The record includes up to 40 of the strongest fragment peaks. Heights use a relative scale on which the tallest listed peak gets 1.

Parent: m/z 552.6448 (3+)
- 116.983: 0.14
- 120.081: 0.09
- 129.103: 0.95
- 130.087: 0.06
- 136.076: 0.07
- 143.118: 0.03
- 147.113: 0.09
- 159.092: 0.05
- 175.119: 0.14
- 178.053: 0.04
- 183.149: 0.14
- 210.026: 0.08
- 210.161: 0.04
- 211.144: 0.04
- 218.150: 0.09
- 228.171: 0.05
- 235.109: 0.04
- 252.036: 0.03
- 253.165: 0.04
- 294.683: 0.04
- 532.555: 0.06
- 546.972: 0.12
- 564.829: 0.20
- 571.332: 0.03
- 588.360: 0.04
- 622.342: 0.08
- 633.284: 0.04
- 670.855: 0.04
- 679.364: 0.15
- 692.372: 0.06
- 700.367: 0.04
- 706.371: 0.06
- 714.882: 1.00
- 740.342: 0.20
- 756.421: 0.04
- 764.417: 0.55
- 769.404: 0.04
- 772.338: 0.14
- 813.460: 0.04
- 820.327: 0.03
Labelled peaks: y1 = 175.119, y5 = 588.360, y5^2 = 294.683, y10^2 = 564.829, y11^2 = 622.342, y12^2 = 679.364, y13^2 = 714.882, y14^2 = 764.417, b2 = 228.171, y5-NH3 = 571.332, y7-NH3 = 813.460, y12-NH3^2 = 670.855, y13-NH3^2 = 706.371, b2-H2O = 210.161, b2-NH3 = 211.144, precursor-NH3^3 = 546.972
Candidate: KVANDQAVLESIGRR [very strong]
Molecular formula: C69H122N24O23; Mass error: +0.7 ppm; Share of listed intensity explained: 50%; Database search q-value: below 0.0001; Taxon: Ectocarpus siliculosus; Neutral mass: 1654.913 Da; Stretches of unproven order: Q6-E10, S11-R14

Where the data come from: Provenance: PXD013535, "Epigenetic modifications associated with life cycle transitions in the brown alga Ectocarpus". The origin of the sample is Ectocarpus siliculosus. The sample: strain: Ec32; material: histones from isolated nuclei; extract: acid-extracted histones, SDS-PAGE gel band, protease digest. Digest: trypsin. How were the spectra acquired? On Q Exactive HF-X, using HCD.